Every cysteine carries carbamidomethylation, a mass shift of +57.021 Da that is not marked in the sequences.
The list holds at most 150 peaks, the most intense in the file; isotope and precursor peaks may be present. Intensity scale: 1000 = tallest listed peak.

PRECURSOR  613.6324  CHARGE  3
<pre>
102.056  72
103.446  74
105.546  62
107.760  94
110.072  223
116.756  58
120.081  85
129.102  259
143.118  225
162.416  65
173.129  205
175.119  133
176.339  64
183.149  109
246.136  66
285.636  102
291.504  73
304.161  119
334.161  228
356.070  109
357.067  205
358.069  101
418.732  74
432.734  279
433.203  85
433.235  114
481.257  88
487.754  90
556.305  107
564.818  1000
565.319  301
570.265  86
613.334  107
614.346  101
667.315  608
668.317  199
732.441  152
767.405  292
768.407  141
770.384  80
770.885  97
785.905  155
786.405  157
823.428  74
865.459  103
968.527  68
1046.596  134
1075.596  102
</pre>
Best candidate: GLEERLS[Phospho]PPLPHEER
Probability correct: 99%
Could also be: nothing close
Elemental formula: C76H124N23O28P
Theoretical neutral mass: 1837.8724 Da
Matched intensity: 45%
Backbone bonds with an ion: 6 of 14
Stretches of unproven order: G1-S7, P8-L10
Peak assignments: 667.315: y5, 767.405: b7-H3PO4, 432.734: b8-H3PO4²⁺, 334.161: y5²⁺, 143.118: a2, 110.072: immonium H, 668.317: y5 M+1, 786.405: y13-H3PO4²⁺ M+1, 785.905: y13-H3PO4²⁺, 768.407: b7-H3PO4 M+1, 175.119: y1, 304.161: y2, 433.235: b8-H3PO4²⁺ M+1, 285.636: y4²⁺, 487.754: y8²⁺, 481.257: b9-H3PO4²⁺, 570.265: y4, 433.203: y3, 102.056: immonium E

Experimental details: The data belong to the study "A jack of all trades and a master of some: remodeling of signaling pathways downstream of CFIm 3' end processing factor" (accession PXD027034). The sample derives from Homo sapiens. The study examines the signalling pathways downstream of the mammalian 3' end processing factor CFIm. Human cell lines with siRNA knockdown or stable overexpression of CFIm25 (NUDT21) or CFIm68 (CPSF6) were profiled by multi-omics, including TMT-labelled proteome and phosphoproteome analysis. These runs are phosphopeptide-enriched TMT pools that each combine several conditions. Sample details: material: cultured cells (cell line). The measurements were made on Q Exactive HF.